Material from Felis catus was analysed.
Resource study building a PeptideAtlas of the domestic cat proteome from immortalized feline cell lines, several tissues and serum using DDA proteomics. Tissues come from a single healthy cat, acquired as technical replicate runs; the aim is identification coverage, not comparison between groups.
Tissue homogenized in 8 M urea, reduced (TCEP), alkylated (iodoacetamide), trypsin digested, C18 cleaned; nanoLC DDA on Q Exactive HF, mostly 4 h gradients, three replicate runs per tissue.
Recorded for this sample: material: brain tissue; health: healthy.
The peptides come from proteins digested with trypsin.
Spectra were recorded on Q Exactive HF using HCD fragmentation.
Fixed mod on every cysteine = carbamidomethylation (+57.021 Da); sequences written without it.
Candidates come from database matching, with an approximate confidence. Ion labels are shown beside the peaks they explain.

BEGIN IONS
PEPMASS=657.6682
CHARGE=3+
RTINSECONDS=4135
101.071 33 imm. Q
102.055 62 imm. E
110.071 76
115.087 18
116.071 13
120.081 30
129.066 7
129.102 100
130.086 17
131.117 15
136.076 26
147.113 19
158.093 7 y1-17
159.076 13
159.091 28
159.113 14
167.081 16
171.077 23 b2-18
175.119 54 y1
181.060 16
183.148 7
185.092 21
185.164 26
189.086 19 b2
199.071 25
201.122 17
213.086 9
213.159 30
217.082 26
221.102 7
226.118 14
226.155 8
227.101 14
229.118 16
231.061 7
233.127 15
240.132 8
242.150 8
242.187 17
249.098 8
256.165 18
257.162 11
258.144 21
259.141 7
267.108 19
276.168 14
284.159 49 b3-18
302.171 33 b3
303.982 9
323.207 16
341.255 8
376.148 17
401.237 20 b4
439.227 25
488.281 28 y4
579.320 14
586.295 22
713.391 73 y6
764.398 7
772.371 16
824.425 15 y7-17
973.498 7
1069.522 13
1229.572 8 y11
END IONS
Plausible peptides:
  TSLVIVESADDQPQALER: 90%
PTMs: none
Formula: C83H139N23O32
Matched intensity: 31%
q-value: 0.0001
Organism: Felis catus
Neutral mass: 1969.983 Da
Residues whose order the peaks leave open: T1-S2, I5-E7, S8-Q12, P13-Q14, A15-E17